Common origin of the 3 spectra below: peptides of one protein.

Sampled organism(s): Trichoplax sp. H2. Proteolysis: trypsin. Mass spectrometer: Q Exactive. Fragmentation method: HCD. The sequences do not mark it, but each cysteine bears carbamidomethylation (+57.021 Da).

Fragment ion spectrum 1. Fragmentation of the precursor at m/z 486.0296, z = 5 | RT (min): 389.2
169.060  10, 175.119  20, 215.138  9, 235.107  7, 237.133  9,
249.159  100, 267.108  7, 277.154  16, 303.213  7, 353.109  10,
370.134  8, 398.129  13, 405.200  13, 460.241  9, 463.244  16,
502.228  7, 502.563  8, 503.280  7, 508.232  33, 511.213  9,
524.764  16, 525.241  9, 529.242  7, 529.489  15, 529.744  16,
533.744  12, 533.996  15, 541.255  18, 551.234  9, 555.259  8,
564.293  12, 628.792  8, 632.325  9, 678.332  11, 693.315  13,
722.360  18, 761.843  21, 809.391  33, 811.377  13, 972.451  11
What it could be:
1. YIEGDNLVHEFHYSGTTCKR (99%)
Fragment assignments: 175.119 [y1] | 237.133 [internal VH] | 249.159 [a2] | 267.108 [internal HE] | 277.154 [b2] | 303.213 [y2] | 405.200 [y7^2] | 463.244 [y3] | 508.232 [y12^3] | 541.255 [y13^3] | 551.234 [internal HEFH] | 555.259 [y9^2] | 564.293 [y4] | 628.792 [y10^2] | 693.315 [y11^2] | 722.360 [y6] | 761.843 [y12^2] | 809.391 [y7] | 811.377 [y13^2] | 972.451 [y8]

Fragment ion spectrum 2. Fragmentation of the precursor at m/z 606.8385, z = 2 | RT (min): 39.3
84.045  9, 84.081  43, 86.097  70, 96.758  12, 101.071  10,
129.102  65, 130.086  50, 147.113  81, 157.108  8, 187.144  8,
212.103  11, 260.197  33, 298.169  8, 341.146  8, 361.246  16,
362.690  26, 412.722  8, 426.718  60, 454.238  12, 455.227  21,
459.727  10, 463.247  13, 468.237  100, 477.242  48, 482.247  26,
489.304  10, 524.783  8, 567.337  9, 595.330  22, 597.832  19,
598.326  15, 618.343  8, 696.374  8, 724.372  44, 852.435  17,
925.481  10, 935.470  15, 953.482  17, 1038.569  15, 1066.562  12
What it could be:
1. RTSHIEQTIK (99%)
Fragment assignments: 84.045 [imm E-18] | 84.081 [imm K-17] | 86.097 [imm L/I] | 101.071 [imm Q] | 129.102 [y1-18] | 130.086 [y1-17] | 147.113 [y1] | 260.197 [y2] | 298.169 [b5^2] | 361.246 [y3] | 362.690 [b6^2] | 426.718 [b7^2] | 468.237 [b8-18^2] | 477.242 [b8^2] | 482.247 [b4] | 489.304 [y4] | 524.783 [b9-18^2] | 567.337 [a5] | 595.330 [b5] | 597.832 [precursor-18^2] | 598.326 [precursor-17^2] | 618.343 [y5] | 696.374 [a6] | 724.372 [b6] | 852.435 [b7] | 925.481 [a8] | 935.470 [b8-18] | 953.482 [b8] | 1038.569 [a9] | 1066.562 [b9]

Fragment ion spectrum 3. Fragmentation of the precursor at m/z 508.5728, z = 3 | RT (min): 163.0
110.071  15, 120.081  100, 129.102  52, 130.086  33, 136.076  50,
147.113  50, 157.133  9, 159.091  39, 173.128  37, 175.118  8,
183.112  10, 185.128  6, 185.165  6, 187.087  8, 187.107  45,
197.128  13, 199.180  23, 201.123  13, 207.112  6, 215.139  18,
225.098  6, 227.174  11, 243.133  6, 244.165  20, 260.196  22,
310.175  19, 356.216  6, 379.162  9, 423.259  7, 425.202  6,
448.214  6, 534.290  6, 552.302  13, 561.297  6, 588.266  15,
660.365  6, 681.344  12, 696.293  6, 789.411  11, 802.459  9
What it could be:
1. LDHSENFEEYLK (99%)
Fragment assignments: 110.071 [imm H] | 120.081 [imm F] | 129.102 [y1-18] | 130.086 [y1-17] | 136.076 [imm Y] | 147.113 [y1] | 201.123 [a2] | 225.098 [internal HS] | 260.196 [y2] | 423.259 [y3] | 534.290 [y4-18] | 552.302 [y4] | 681.344 [y5] | 696.293 [b6]

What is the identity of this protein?
Cytosolic fatty-acid binding proteins domain-containing protein (TRIADDRAFT_64165, B3S4H2, Trichoplax adhaerens).

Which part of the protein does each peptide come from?
LDHSENFEEYLK (16-27), RTSHIEQTIK (41-50), YIEGDNLVHEFHYSGTTCKR (116-135).

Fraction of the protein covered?
A total of 42 of 141 residues (30%).